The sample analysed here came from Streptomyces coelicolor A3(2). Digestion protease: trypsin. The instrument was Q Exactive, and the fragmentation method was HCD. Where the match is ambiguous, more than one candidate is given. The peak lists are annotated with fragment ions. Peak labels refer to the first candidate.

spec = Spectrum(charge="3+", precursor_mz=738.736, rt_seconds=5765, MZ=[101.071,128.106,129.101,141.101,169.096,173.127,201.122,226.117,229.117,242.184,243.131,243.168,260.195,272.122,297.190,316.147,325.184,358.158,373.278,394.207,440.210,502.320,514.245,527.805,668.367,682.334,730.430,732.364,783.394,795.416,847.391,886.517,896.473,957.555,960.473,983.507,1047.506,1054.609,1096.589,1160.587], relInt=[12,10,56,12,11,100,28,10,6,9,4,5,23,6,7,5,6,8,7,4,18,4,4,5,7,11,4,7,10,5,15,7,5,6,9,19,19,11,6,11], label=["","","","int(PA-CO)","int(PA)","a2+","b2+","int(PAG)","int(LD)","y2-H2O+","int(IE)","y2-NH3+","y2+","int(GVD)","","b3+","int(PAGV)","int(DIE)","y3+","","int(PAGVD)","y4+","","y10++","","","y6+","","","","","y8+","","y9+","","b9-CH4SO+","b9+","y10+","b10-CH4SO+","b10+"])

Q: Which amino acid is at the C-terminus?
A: Leucine or isoleucine, written L/I.

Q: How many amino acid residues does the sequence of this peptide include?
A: Its length is 20 residues.

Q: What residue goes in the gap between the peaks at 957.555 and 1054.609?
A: For a gap of 97.054, the match is proline (P), with residue mass 97.053.

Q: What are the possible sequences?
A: TVDSLM[Oxidation]RLDLPAGVDIEIKL
Conf.: very high
Next best: none close

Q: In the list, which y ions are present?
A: y2, y3, y4, y6, y8, y9 and y10.

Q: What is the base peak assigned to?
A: Peak m/z 173.127 -> a2+: the first 2 residues (TV), charge 1+, minus CO.